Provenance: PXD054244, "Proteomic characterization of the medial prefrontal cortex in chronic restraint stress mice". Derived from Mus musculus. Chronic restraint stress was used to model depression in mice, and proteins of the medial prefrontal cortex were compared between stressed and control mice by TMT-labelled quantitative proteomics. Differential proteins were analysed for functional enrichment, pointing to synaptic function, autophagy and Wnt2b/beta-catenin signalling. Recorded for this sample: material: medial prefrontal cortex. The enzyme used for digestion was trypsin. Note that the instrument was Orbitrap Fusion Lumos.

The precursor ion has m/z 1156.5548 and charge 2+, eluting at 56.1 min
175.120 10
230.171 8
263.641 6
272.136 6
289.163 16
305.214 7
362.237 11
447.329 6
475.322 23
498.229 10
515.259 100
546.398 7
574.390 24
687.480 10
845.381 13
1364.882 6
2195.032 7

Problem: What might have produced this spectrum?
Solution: (+304.21)-GLVIFC(+57.02)WGDDTNDPENR
Reliability: very high

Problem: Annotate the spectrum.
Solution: 175.120: y1, 272.136: y2-NH3, 289.163: y2, 305.214: intact tag, 362.237: b1, 447.329: a2, 475.322: b2, 498.229: y4-NH3, 515.259: y4, 546.398: a3, 574.390: b3, 687.480: b4, 845.381: y7

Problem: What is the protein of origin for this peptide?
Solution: Glycerophosphocholine phosphodiesterase GPCPD1 (Gpcpd1, Q8C0L9), residues 582 to 598.